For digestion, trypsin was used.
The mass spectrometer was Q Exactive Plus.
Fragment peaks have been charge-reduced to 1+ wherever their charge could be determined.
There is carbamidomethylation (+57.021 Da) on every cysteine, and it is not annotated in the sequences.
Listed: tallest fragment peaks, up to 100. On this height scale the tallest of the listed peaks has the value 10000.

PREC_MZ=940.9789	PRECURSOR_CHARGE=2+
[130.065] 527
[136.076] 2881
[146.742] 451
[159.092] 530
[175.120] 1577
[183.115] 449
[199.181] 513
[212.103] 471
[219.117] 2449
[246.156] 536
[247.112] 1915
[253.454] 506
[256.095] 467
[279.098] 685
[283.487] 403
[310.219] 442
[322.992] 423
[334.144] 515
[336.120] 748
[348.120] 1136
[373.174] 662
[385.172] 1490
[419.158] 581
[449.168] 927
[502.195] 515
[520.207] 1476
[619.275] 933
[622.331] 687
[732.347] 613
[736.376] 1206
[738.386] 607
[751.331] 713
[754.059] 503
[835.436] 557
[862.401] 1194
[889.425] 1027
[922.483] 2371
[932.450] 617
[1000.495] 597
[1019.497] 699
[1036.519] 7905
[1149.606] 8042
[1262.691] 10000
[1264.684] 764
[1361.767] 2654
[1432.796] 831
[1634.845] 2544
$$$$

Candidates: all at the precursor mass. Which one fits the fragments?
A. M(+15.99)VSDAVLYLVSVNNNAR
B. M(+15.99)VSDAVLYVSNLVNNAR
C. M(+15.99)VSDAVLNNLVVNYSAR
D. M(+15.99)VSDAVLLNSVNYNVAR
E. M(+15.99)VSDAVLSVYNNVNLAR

Answer: D
Number of matched b and y ions: 13 for A, 13 for B, 13 for C, 17 for D and 13 for E.

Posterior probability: 99%
Marked peaks:
y_11 1262.691
y_10 1149.606
y_9 1036.519
immonium Y 136.076
y_12 1361.767
y_15 1634.845
a_2 219.117
y_8 922.483
b_2 247.112
y_1 175.120
b_4-64 385.172
b_5 520.207
y_6 736.376
b_6 619.275
b_4 449.168
y_13 1432.796
y_9-17 1019.497
y_5 622.331
int. VSDA 373.174
y_7 835.436
y_2 246.156
b_3 334.144
b_5-18 502.195
b_2-64 183.115